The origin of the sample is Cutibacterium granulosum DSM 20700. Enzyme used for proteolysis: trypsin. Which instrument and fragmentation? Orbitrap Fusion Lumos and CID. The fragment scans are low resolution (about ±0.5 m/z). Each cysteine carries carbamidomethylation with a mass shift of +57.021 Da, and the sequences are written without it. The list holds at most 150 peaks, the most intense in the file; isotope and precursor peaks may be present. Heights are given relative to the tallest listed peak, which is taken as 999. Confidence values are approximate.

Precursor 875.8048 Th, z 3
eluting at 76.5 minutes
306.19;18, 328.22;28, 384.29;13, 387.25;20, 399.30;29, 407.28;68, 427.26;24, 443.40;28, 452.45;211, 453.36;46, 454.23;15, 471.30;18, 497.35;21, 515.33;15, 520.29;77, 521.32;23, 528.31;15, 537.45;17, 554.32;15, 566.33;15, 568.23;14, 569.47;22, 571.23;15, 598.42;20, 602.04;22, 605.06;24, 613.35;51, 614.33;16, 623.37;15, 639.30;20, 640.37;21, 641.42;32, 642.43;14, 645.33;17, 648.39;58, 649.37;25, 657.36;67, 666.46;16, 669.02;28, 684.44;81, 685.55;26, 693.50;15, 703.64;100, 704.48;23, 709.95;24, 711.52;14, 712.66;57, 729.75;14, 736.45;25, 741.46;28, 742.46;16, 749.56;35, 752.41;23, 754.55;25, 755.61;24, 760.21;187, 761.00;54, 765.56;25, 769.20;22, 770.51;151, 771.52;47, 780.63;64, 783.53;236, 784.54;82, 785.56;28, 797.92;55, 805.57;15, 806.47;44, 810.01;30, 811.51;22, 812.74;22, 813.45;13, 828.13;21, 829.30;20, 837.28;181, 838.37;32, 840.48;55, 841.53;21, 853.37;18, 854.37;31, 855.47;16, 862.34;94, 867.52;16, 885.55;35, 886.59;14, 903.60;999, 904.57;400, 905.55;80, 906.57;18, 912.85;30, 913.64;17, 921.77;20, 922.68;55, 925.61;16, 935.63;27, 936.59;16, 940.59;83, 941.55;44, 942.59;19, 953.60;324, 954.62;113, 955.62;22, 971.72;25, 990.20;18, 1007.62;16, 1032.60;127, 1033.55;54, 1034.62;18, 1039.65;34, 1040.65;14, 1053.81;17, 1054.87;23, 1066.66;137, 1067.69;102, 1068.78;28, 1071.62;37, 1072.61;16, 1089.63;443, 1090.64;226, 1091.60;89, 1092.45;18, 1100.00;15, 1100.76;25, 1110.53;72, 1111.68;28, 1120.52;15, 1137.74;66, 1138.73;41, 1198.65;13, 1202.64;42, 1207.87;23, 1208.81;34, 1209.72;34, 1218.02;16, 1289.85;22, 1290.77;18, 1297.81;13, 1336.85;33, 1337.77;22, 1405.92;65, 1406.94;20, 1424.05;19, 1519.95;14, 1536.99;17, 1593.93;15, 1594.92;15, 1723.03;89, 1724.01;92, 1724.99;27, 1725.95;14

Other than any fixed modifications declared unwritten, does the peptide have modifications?
The answer is no.

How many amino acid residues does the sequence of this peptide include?
The peptide has 26 residues.

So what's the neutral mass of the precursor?
2624.393 Da, obtained as 3 × (m/z − 1.00728).

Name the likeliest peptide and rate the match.
LVDVGEAVGIIAAQSIGEPGTQLTMR (99%)

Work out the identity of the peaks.
407.28 [y3] | 520.29 [y4] | 648.39 [y5] | 749.56 [y6] | 806.47 [y7] | 903.60 [y8] | 452.45 [y8++] | 1032.60 [y9] | 1089.63 [y10] | 1202.64 [y11] | 1289.85 [y12] | 780.63 [y15++] | 837.28 [y16++] | 971.72 [y19++] | 328.22 [b3] | 427.26 [b4] | 613.35 [b6] | 684.44 [b7] | 783.53 [b8] | 840.48 [b9] | 953.60 [b10] | 1066.66 [b11] | 1137.74 [b12] | 1208.81 [b13] | 605.06 [b13++] | 1336.85 [b14] | 669.02 [b14++] | 1536.99 [b16] | 1723.03 [b18] | 862.34 [b18++] | 885.55 [y8-H2O] | 765.56 [b8-H2O] | 935.63 [b10-H2O] | 703.64 [b15-H2O++] | 760.21 [b16-H2O++] | 521.32 [y4 13C] | 614.33 [b6 13C] | 649.37 [y5 13C] | 685.55 [b7 13C] | 784.54 [b8 13C] | 841.53 [b9 13C] | 886.59 [y8-H2O 13C] | 904.57 [y8 13C] | 936.59 [b10-H2O 13C] | 954.62 [b10 13C] | 1033.55 [y9 13C] | 1067.69 [b11 13C] | 1090.64 [y10 13C] | 1138.73 [b12 13C] | 1290.77 [y12 13C] | 1337.77 [b14 13C] | 1724.01 [b18 13C]

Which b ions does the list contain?
b3, b4, b6, b7, b8, b9, b10, b11, b12, b13, b14, b16 and b18.

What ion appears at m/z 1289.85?
Assignment for m/z 1289.85: y12, i.e. the last 12 residues (SIGEPGTQLTMR), charge 1+.

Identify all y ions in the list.
y3, y4, y5, y6, y7, y8, y9, y10, y11, y12, y15, y16 and y19.

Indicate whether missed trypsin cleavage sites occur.
There are none.